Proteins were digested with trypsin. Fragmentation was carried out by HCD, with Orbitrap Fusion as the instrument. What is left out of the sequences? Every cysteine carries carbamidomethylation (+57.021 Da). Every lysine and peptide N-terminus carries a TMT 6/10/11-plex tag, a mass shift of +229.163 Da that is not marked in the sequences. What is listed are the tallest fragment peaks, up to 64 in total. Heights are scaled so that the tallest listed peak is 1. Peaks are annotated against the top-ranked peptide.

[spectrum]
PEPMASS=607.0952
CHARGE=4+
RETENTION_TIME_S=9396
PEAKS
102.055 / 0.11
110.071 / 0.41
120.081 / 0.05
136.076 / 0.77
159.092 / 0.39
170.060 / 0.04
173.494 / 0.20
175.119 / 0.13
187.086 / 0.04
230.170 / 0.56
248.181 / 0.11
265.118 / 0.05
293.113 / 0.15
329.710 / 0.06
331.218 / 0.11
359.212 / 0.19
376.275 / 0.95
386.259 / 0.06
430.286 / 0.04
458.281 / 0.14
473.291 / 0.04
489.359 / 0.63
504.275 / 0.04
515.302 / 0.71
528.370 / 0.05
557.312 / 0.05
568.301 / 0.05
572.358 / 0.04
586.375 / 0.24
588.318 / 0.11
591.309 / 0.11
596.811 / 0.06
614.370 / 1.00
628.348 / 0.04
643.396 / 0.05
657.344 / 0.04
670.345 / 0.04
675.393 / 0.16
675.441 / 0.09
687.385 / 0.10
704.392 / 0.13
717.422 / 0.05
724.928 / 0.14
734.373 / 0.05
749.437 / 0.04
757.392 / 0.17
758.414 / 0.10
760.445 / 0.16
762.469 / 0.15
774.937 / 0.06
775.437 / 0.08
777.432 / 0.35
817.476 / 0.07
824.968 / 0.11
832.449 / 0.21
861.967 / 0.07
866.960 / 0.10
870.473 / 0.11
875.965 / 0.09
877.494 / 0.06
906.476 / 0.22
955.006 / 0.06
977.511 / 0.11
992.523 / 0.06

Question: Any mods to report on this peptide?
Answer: None to report.

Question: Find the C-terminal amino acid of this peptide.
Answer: K = lysine.

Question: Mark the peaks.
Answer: 102.06 imm. E | 136.08 imm. Y | 159.09 imm. W | 230.17 cleaved tag | 265.12 int(YE-CO) | 293.11 int(YE) | 329.71 y3-NH3^2+ | 331.22 a1 | 359.21 b1 | 376.28 y1 | 430.29 a2 | 458.28 b2 | 473.29 int(KD) | 489.36 y2 | 515.30 b3 | 528.37 int(AVK) | 572.36 int(VKD) | 586.38 a4 | 588.32 int(KDD) | 614.37 b4 | 643.40 int(AVKD) | 675.39 y7^2+ | 675.44 y3 | 687.39 int(VKDD) | 717.42 b9^2+ | 724.93 y8^2+ | 749.44 a5 | 760.45 y9^2+ | 762.47 y4 | 774.94 b10^2+ | 775.44 b10^2+ iso1 | 777.43 b5 | 824.97 y10^2+ | 832.45 b11^2+ | 866.96 b12-H2O^2+ | 875.97 b12^2+ | 877.49 y5 | 906.48 b6 | 977.51 b7 | 992.52 y6

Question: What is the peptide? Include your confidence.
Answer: EVGVYEAVKDDSWLK
Match probability: 0.99
Alternative assignments: -

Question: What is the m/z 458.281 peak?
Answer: The ion b2 gives the peak at m/z 458.281; it corresponds to the first 2 residues (EV), charge 1+.

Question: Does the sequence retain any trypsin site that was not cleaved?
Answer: 1 missed: after K9.

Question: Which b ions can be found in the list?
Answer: b1, b2, b3, b4, b5, b6, b7, b9, b10, b11 and b12.